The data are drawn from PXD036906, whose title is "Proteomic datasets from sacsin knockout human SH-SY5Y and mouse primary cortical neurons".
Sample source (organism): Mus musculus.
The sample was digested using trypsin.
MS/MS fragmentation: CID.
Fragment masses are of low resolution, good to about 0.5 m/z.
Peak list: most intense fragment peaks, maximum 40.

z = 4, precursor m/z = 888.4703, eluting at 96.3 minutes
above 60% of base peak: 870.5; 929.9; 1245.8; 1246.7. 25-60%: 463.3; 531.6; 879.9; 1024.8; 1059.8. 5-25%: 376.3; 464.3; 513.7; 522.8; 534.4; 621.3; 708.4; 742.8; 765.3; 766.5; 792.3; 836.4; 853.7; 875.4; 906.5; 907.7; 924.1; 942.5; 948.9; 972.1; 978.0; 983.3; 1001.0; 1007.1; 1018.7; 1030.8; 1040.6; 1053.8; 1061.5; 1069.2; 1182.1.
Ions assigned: y1 376.3, y2 463.3, y3 534.4, y4 621.3, y5 708.4, y6 765.3, y7 836.4, y9 1061.5, y9++ 531.6, b6 942.5, b15++ 983.3, b20++ 1245.8, b17-H2O++ 1059.8, y23+++ or b13++ 870.5, y2 isotope 464.3
ID: [TMT6plex]-LQVMIQPSEDIVRPENGPEQPQAGSSASK[TMT6plex]
Confidence: 90%
Chemical formula: C146[13C]8H254N40[15N]2O51S; Monoisotopic mass: 3549.8503 Da; Precursor error: +0.5 ppm; Share of listed intensity explained: 44%; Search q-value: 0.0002; Protein: Sodium- and chloride-dependent GABA transporter 1 (Slc6a1, P31648); Residues: 567-595; Organism: Mus musculus